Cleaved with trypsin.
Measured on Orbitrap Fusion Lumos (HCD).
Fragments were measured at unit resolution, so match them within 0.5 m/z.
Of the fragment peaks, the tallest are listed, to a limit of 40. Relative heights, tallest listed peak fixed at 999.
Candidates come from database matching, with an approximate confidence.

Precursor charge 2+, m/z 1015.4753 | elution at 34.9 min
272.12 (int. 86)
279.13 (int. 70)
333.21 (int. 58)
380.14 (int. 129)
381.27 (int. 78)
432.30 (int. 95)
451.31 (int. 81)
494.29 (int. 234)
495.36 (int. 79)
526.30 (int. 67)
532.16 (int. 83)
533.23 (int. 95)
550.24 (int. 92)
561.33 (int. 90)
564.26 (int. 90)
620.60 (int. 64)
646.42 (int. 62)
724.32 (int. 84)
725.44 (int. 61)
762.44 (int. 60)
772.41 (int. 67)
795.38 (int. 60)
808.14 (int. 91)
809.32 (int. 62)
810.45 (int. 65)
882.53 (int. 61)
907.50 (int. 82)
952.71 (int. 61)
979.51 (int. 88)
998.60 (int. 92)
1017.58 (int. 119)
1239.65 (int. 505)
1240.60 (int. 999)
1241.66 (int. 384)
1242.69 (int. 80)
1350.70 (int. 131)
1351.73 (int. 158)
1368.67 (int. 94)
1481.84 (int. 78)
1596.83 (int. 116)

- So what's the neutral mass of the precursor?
  Evaluating 2 × (m/z − 1.00728) gives 2028.936 Da.

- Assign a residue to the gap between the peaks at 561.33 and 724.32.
  The spacing comes out at 162.99. That corresponds to tyrosine (Y), residue mass 163.06.

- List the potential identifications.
  VATYDLQPEMSAYEVADK, 99%

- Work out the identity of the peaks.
  1239.65	y11
1350.70	y12-17
1017.58	b9
533.23	b5-17
432.30	y4
550.24	b5
561.33	y5
272.12	b3
724.32	y6
532.16	b5-18
620.60	y11^2+
646.42	b6-17
882.53	y8
795.38	y7
333.21	y3

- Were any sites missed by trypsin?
  There are none.